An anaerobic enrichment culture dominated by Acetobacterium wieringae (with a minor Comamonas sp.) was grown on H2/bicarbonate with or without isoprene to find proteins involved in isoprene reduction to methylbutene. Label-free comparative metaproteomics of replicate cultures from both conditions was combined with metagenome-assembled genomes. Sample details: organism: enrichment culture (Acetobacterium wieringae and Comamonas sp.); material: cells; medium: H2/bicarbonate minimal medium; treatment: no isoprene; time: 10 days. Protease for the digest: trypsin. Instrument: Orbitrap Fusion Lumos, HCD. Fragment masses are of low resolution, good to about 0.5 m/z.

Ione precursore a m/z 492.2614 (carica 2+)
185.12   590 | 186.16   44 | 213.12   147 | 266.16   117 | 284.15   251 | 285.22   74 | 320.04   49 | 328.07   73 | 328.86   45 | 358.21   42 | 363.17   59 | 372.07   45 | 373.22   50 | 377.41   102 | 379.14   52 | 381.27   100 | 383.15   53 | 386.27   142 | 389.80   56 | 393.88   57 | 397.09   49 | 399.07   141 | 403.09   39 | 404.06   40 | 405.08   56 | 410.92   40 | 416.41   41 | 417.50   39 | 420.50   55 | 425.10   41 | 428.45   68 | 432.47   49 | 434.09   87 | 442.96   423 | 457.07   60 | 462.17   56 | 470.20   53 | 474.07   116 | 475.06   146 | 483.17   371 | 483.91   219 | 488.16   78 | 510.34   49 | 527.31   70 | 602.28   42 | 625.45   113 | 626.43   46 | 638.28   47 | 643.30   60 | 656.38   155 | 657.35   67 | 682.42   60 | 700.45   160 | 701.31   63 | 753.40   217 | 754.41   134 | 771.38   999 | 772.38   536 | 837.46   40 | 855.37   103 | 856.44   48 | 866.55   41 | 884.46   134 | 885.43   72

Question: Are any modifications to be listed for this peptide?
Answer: No, there is none to report.

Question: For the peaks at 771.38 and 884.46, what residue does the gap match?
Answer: Spacing 113.08 -> leucine or isoleucine (L/I), residue mass 113.08.

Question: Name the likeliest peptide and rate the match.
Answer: VIDEKDHK, probability 0.99

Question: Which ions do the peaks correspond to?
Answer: 284.15 = y2, 399.07 = y3, 527.31 = y4, 656.38 = y5, 771.38 = y6, 386.27 = y6^2+, 884.46 = y7, 442.96 = y7^2+, 213.12 = b2, 700.45 = b6, 837.46 = b7, 266.16 = y2-18, 381.27 = y3-18, 510.34 = y4-17, 638.28 = y5-18, 753.40 = y6-18, 377.41 = y6-18^2+, 682.42 = b6-18, 185.12 = a2, 483.17 = prec-18^2+, 657.35 = y5 M+1, 701.31 = b6 M+1, 754.41 = y6-18 M+1, 772.38 = y6 M+1, 885.43 = y7 M+1

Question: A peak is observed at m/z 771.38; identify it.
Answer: The signal at m/z 771.38 corresponds to y6, namely the last 6 residues (DEKDHK), charge 1+.

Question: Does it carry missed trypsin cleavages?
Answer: Missed sites: 1, after K5.